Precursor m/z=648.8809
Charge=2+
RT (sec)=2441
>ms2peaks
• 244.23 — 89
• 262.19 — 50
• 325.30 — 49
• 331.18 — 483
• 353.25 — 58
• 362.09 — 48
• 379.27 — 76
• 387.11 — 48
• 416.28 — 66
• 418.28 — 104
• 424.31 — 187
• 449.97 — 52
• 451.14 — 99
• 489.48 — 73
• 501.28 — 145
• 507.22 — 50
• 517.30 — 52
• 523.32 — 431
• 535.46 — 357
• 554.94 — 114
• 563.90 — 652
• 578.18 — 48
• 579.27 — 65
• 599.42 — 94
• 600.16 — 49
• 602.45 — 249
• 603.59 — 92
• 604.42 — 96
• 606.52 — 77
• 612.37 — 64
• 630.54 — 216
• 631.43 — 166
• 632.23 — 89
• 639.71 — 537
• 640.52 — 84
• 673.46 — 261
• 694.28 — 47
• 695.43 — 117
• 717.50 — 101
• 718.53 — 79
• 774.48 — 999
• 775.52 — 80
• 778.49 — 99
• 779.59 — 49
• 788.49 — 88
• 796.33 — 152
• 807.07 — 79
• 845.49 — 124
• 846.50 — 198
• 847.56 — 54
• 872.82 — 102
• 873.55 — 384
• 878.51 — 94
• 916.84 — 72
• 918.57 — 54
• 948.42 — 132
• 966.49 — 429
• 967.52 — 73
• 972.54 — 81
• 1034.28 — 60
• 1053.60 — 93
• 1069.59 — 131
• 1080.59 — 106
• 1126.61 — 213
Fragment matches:
244.23: y(2)
331.18: y(3)
501.28: y(5)
602.45: y(6)
673.46: y(7)
774.48: y(8)
873.55: y(9)
972.54: y(10)
1069.59: y(11)
535.46: y(11) 2+
1126.61: y(12)
563.90: y(12) 2+
599.42: y(13) 2+
325.30: b(4)
424.31: b(5)
523.32: b(6)
695.43: b(8)
796.33: b(9)
966.49: b(11)
1053.60: b(12)
554.94: y(12)-H2O 2+
778.49: b(9)-H2O
639.71: parent-H2O 2+
603.59: y(6) isotope
775.52: y(8) isotope
779.59: b(9)-H2O isotope
967.52: b(11) isotope
Proposed peptide: VAGPVVTATGISPK - 0.99
Mods: none; Calculated monoisotopic mass: 1295.7449 Da; Precursor mass error: +1.8 ppm; Matched intensity: 68%; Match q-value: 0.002; Protein match: A-type ATP synthase subunit A (atpA, R9T7U9); Measured neutral mass: 1295.747 Da

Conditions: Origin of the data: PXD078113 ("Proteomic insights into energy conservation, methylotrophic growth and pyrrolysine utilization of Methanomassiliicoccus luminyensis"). Sample: Methanomassiliicoccus luminyensis B10. Cells harvested in early exponential phase, lysed by sonication in TE buffer; 20 µg protein separated by SDS-PAGE, in-gel tryptic digestion; Easy-nLC II with C18 column, 100 min gradient; LTQ-Orbitrap, full scan 30,000 resolution, top-5 CID in ion trap. Recorded for this sample: strain: B10 (DSM 25720); material: cell pellet; medium: Mpt1 medium with 16.7 mM trimethylamine; setting: anoxic batch culture, H2/CO2 80:20, 37 °C, dark; time: early exponential growth phase; extract: whole-cell protein, SDS-PAGE in-gel digest. The sample was digested using trypsin. How were the spectra acquired? On LTQ Orbitrap, using CID. The fragment scans are low resolution (about ±0.5 m/z).